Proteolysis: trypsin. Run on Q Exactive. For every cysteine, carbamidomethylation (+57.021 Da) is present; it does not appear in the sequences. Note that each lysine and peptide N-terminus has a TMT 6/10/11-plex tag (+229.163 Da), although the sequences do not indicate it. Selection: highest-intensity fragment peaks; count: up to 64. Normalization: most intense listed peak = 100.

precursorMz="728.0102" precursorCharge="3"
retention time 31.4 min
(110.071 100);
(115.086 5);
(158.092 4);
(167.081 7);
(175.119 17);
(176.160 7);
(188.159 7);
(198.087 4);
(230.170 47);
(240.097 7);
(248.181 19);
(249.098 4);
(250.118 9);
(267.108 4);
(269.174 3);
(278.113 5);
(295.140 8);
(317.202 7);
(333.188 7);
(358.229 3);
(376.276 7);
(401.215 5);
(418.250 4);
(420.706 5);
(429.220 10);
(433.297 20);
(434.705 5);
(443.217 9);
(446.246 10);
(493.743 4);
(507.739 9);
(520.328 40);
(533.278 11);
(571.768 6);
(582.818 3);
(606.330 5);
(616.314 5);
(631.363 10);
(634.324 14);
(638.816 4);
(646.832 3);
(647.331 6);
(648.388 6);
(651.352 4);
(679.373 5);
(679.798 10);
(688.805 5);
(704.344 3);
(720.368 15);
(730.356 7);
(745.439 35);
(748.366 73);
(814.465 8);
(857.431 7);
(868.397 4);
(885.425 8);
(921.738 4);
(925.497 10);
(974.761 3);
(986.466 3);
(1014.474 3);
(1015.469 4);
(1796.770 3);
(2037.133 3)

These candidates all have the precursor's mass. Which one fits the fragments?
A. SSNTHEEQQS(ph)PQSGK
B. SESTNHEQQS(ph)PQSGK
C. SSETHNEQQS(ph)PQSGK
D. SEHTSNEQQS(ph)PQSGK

Chosen: B (SESTNHEQQS(ph)PQSGK). How many b and y ions match? 11 for A, 15 for B, 13 for C and 12 for D.

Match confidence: very strong
Fragment ions: 376.28 y1 +K, 433.30 y2 +G, 520.33 y3 +S, 648.39 y4 +Q, 745.44 y5 +P, 317.20 b1 +S, 446.25 b2 +E, 533.28 b3 +S, 634.32 b4 +T, 748.37 b5 +N, 885.43 b6 +H, 443.22 b6^2, 1014.47 b7 +E, 507.74 b7^2, 571.77 b8^2 +Q, 631.36 y4-NH3, 814.47 y6-H3PO4, 616.31 b4-H2O, 730.36 b5-H2O, 868.40 b6-NH3, 434.71 b6-NH3^2, 418.25 a2, 606.33 a4, 720.37 a5, 857.43 a6, 249.10 int(HE-H2O), 267.11 int(HE), 110.07 Imm-H, 230.17 cleaved tag, 1015.47 b7 M+1